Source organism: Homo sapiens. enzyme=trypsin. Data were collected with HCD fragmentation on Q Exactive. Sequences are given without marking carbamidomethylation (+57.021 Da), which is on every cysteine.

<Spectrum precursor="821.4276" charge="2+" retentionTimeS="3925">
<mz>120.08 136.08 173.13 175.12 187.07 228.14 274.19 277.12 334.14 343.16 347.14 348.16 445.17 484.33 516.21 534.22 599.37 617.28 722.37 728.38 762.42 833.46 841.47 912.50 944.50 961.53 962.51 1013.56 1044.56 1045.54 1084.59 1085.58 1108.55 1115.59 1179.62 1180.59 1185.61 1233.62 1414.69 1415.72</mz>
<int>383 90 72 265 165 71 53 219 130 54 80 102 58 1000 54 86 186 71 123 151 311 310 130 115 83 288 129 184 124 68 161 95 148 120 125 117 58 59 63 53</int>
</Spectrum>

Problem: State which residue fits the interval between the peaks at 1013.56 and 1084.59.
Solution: With a residue mass of 71.04, alanine (A) matches the gap of 71.03.

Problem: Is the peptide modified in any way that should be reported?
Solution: No, none to report.

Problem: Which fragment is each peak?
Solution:
F immonium	120.08
Y immonium	136.08
y1	175.12
b2	228.14
b3	343.16
int. NDNT	445.17
y6	728.38
y7	841.47
y8	912.50
y9	1013.56
y10	1084.59

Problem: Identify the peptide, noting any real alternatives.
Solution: INDNTATALSYGVFR
Confidence in the match: firm, 99%
Other possibilities: none close

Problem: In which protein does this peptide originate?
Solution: Hypoxia up-regulated protein 1 (HYOU1, Q9Y4L1), residues 203 to 217.

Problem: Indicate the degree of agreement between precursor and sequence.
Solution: Expected m/z 821.4152; deviation +15.1 ppm.

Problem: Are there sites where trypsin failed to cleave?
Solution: None.

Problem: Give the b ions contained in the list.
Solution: b2 and b3.